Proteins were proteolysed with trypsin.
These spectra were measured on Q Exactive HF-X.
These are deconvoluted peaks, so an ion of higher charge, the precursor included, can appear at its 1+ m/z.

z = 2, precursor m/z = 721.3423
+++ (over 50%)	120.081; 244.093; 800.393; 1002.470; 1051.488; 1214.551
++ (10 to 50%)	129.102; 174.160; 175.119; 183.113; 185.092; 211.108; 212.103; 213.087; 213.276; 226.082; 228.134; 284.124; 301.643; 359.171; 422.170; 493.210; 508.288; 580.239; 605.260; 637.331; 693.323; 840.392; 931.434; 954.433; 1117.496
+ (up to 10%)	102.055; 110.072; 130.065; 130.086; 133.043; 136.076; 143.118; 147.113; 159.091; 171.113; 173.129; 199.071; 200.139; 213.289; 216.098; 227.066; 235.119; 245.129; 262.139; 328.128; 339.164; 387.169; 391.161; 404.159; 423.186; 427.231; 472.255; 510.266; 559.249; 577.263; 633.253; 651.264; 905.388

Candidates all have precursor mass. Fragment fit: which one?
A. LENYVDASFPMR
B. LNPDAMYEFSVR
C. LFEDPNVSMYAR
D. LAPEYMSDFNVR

Choice B (LNPDAMYEFSVR). Counting the matched b and y ions gives 1 for A, 10 for B, 2 for C and 1 for D.

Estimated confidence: high
Identified fragments:
1214.55  y10
800.39  y6
1002.47  y8
120.08  immonium F
1117.50  y9
931.43  y7
284.12  int PDA
637.33  y5
228.13  b2
508.29  y4
211.11  b2-NH3
175.12  y1
136.08  immonium Y
102.06  immonium E
423.19  b4-NH3
559.25  y9++
200.14  a2